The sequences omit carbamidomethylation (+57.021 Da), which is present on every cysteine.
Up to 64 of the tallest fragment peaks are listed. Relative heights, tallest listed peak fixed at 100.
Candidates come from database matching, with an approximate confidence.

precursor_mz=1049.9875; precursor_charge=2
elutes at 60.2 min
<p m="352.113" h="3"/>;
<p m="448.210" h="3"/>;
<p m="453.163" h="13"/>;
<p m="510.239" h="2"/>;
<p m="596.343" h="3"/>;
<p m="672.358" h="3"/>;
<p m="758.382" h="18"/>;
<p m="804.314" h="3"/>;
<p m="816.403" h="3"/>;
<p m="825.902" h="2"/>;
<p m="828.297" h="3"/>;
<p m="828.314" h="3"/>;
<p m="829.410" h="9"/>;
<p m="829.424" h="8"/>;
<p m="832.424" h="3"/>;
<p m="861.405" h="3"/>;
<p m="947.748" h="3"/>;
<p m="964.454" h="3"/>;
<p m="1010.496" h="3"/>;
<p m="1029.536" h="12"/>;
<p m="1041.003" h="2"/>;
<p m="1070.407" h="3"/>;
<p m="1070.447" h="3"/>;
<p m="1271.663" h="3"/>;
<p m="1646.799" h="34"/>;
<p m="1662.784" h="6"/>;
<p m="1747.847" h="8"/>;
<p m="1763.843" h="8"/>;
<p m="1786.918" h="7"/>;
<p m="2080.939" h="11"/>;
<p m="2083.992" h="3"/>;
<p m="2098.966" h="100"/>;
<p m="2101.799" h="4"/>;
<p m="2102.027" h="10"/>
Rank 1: not identified
Measured neutral mass: 2097.960 Da

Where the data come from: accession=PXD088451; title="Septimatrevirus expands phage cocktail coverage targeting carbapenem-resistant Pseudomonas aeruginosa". Digestion enzyme: trypsin. Which instrument? timsTOF HT.